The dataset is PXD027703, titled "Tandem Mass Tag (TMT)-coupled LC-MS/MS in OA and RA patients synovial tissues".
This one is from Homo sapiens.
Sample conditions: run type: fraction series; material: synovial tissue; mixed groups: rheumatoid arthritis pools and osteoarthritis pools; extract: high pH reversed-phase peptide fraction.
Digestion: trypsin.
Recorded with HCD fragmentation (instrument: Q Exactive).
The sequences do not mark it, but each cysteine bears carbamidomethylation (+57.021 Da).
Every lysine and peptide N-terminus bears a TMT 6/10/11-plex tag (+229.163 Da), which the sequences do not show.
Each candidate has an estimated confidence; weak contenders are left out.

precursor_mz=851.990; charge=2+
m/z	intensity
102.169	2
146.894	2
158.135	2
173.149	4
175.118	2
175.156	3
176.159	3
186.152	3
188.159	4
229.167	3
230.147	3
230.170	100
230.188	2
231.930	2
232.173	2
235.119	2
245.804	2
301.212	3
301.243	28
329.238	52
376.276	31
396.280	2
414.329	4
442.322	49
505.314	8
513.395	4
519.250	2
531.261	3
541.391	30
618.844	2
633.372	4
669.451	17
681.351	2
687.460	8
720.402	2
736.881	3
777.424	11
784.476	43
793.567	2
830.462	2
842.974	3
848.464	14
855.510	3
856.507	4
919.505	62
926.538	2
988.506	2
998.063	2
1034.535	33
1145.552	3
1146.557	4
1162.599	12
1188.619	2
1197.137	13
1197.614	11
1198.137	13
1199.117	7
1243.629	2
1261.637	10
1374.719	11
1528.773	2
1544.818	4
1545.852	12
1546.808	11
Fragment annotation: 230.170 cleaved tag | 301.243 a1 | 329.238 b1 | 376.276 y1 | 414.329 a2 | 442.322 b2 | 505.314 y2 | 513.395 a3 | 541.391 b3 | 633.372 y3 | 669.451 b4 | 720.402 y4 | 777.424 y5 | 784.476 b5 | 830.462 y6-H2O | 842.974 parent-H2O++ | 848.464 y6 | 855.510 b6 | 919.505 y7 | 926.538 b7 | 1034.535 y8 | 1145.552 y9-NH3 | 1146.557 y9-NH3 isotope | 1162.599 y9 | 1243.629 y10-H2O | 1261.637 y10 | 1374.719 y11
Best candidate: VLVQN[+0.9840]AAGSQEK, very high
Mods: deamidation on N5
Chemical formula: C68[13C]8H129N17[15N]2O24
Theoretical neutral mass: 1701.9667 Da
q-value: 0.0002
Protein: Talin-1 (TLN1, Q9Y490)
Location: 2032-2043
Organism: Homo sapiens
Precursor neutral mass: 1701.965 Da
Residues whose order the peaks leave open: none